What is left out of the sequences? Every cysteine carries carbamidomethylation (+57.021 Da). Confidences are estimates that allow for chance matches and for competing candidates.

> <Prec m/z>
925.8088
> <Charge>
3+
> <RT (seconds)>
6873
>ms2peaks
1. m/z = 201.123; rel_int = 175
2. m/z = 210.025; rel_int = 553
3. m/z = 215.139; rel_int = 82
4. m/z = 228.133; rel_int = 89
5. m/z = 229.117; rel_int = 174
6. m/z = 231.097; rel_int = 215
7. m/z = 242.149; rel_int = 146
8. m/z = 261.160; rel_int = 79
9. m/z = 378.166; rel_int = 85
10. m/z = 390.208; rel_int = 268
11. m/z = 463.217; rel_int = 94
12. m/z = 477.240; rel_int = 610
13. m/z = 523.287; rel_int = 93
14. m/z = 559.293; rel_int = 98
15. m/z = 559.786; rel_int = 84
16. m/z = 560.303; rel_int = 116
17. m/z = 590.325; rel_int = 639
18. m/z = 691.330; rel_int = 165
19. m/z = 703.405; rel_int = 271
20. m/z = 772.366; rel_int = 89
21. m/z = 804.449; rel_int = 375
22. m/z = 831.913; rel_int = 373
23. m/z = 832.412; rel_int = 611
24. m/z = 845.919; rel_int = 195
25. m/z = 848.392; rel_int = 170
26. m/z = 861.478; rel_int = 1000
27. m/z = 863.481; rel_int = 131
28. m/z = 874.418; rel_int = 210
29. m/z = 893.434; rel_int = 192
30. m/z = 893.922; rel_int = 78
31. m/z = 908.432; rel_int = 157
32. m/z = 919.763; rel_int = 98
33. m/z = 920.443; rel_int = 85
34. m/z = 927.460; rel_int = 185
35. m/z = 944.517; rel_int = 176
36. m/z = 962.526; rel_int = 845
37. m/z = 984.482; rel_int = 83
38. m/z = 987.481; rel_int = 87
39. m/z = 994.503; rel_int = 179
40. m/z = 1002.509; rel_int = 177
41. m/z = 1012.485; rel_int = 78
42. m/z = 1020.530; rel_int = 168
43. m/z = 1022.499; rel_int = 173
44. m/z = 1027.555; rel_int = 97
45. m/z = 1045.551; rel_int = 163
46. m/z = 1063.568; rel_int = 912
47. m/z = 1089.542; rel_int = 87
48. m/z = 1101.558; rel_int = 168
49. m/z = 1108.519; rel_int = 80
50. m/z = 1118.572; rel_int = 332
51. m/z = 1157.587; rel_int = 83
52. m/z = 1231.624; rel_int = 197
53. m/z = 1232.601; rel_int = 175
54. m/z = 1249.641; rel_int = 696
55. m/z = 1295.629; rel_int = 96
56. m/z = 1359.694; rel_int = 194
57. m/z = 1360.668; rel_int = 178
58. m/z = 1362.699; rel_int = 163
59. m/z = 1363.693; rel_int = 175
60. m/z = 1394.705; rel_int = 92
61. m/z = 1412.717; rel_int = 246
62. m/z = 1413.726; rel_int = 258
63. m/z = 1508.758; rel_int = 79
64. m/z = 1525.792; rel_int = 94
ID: FSLDDLLTNVMLYWTTGTIISSQR isolated at M+1
Probability: 90%
PTMs: none; Molecular formula: C125H196N30O39S; Monoisotopic mass: 2773.3997 Da; Matched intensity: 58%; Protein's organism: Homo sapiens
Ion assignments: [(861.478, "y8"), (1063.568, "y10"), (962.526, "y9"), (1249.641, "y11"), (590.325, "y5"), (477.240, "y4"), (804.449, "y7"), (1118.572, "b10"), (703.405, "y6"), (390.208, "y3"), (1413.726, "y12 isotope"), (1412.717, "y12"), (944.517, "y9-H2O"), (1232.601, "b11-NH3"), (201.123, "internal SL"), (1363.693, "b12 isotope"), (229.117, "internal LD"), (1101.558, "b10-NH3"), (691.330, "b6"), (1362.699, "b12"), (1045.551, "y10-H2O"), (1525.792, "y13"), (463.217, "b4"), (523.287, "y10-H2O++"), (1394.705, "y12-H2O"), (215.139, "internal LT")]

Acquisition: Sample origin: Homo sapiens. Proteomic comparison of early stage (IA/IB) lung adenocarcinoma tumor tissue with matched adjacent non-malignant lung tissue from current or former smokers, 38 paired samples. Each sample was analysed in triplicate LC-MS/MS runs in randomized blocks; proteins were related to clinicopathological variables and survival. The proteins underwent trypsin digestion. Fragmentation type: HCD.